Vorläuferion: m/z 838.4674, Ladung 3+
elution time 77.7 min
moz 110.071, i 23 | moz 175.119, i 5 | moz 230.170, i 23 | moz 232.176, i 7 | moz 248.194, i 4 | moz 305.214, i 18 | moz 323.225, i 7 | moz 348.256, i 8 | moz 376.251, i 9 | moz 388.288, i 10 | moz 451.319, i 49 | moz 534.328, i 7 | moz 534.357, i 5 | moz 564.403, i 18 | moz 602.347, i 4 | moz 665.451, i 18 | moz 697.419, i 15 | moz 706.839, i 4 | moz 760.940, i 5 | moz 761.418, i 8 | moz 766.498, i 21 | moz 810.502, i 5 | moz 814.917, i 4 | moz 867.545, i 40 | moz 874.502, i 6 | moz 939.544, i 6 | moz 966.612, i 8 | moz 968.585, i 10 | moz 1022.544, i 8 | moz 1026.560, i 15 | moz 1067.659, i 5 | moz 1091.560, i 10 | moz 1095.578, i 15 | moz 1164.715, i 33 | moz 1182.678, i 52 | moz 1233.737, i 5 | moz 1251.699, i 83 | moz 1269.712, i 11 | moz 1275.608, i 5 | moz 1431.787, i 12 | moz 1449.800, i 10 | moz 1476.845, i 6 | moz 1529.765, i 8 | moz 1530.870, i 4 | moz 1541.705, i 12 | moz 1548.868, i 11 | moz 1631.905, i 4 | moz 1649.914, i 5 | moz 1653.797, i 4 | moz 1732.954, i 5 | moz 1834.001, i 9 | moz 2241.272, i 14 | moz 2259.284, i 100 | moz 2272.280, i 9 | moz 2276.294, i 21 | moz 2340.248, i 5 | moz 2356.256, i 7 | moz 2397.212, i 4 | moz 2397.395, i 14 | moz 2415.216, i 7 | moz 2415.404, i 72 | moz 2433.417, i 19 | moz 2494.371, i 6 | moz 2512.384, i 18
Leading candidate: (+304.21)-AC(+57.02)K(+304.21)VDS(+79.97)PTVTTTLK(+304.21) (leaning) / (+304.21)-AC(+57.02)K(+304.21)VDSPT(+79.97)VTTTLK(+304.21) (doubtful)
Same sequence; the site is what is uncertain.
Neutral mass: 2512.380 Da
Assignments under the best match: 451.319 -> y1 +K(+304.21); 564.403 -> y2 +L; 665.451 -> y3 +T; 766.498 -> y4 +T; 867.545 -> y5 +T; 966.612 -> y6 +V; 1164.715 -> y8 +PT; 376.251 -> b1 +(+304.21)-A; 968.585 -> b3 +C(+57.02)K(+304.21); 1067.659 -> b4 +V; 534.328 -> b4(2+); 1182.678 -> b5 +D; 1233.737 -> y9-H3PO4; 1251.699 -> b6-H3PO4; 1449.800 -> b8-H3PO4; 1529.765 -> b8-H2O; 1548.868 -> b9-H3PO4; 814.917 -> b9-H2O(2+); 1649.914 -> b10-H3PO4; 348.256 -> a1; 305.214 -> whole tag

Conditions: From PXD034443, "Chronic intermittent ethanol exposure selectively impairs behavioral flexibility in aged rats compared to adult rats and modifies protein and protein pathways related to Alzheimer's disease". Source organism: Rattus norvegicus. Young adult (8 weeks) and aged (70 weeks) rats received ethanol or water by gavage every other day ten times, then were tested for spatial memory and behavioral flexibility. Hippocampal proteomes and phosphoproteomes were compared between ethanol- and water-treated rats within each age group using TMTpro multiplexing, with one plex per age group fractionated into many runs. Conditions of this sample: material: hippocampus; time: aged (70 weeks old at start); extract: phosphopeptide enrichment; tmt mix: ethanol gavage and water gavage rats; fraction: 4. The protease used was trypsin. Mass spectrometer: Q Exactive HF.